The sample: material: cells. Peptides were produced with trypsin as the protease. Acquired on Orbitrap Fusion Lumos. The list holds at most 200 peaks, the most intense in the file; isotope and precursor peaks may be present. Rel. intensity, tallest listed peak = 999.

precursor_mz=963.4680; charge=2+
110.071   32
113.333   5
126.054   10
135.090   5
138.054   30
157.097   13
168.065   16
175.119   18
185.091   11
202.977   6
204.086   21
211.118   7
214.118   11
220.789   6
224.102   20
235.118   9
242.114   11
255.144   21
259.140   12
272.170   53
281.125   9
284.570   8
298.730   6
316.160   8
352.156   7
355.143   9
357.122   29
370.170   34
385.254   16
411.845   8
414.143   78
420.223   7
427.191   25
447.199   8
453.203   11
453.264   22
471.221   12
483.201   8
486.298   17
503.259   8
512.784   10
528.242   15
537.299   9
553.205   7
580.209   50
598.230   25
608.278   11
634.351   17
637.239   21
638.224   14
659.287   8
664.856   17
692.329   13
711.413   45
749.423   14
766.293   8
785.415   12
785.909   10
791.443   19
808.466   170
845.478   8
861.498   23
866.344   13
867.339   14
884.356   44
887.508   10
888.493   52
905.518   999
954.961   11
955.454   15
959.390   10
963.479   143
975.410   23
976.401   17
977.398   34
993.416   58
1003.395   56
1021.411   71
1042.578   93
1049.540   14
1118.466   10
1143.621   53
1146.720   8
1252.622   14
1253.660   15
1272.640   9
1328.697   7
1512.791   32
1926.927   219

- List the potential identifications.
  [-17.0265]-QNMGPSGQTHPPPQTLPR (almost certain)

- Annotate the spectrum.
  175.119 → y1
272.170 → y2
385.254 → y3
486.298 → y4
711.413 → y6
808.466 → y7
905.518 → y8
1042.578 → y9
1143.621 → y10
1328.697 → y12
664.856 → y12(2+)
1512.791 → y14
785.415 → y15(2+)
357.122 → b3
414.143 → b4
598.230 → b6
884.356 → b9
1021.411 → b10
1118.466 → b11
255.144 → y2-NH3
791.443 → y7-NH3
887.508 → y8-H2O
888.493 → y8-NH3
512.784 → y9-H2O(2+)
637.239 → b7-H2O
638.224 → b7-NH3
866.344 → b9-H2O
1003.395 → b10-H2O
993.416 → a10
954.961 → precursor-NH3(2+)
157.097 → int PS-CO
185.091 → int PS
224.102 → int GPS-H2O
235.118 → int HP
242.114 → int GPS
370.170 → int PSGQ
420.223 → int PPPQ
471.221 → int PSGQT
537.299 → int PPQTL
608.278 → int PSGQTH
634.351 → int PPPQTL
110.071 → imm H

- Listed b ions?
  b3, b4, b6, b9, b10 and b11.

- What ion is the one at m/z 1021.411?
  m/z 1021.411 is due to b10, that is, the first 10 residues (QNMGPSGQTH), charge 1+.

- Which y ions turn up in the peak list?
  y1, y2, y3, y4, y6, y7, y8, y9, y10, y12, y14 and y15.